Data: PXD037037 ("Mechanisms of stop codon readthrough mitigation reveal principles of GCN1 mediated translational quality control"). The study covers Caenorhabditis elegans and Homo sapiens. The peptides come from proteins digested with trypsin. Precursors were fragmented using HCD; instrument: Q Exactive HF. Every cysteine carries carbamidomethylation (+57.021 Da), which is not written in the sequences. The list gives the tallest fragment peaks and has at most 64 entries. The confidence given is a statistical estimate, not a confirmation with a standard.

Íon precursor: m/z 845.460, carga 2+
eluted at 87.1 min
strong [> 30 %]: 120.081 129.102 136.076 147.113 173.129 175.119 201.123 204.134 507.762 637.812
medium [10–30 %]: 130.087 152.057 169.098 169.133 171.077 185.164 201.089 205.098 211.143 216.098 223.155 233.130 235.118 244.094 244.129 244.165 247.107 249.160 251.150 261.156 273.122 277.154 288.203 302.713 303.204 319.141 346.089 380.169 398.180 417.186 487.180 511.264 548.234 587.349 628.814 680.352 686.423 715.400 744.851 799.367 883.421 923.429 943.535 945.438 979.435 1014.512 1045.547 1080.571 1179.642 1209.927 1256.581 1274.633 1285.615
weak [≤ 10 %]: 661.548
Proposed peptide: YPHLVHGQLNDLVGK [very high]
Modified residues: none | Formula: C77H120N22O21 | Calculated monoisotopic mass: 1688.8998 Da | Matched intensity: 33% | Bond coverage: 10 of 14 | Source protein: Hypoxia up-regulated protein 1 (CELE_T24H7.2, Q22758) | Species: Caenorhabditis elegans | Observed mass: 1688.905 Da
What each peak is: 129.10 is y(1)-H2O; 130.09 is y(1)-NH3; 136.08 is Y immonium; 147.11 is y(1); 204.13 is y(2); 233.13 is a(2); 303.20 is y(3); 380.17 is b(3)-H2O; 398.18 is b(3); 511.26 is b(4); 628.81 is b(11)-H2O²⁺; 637.81 is b(11)²⁺; 715.40 is y(13)²⁺; 943.54 is y(9); 1045.55 is b(9); 1080.57 is y(10); 1179.64 is y(11); 1274.63 is b(11)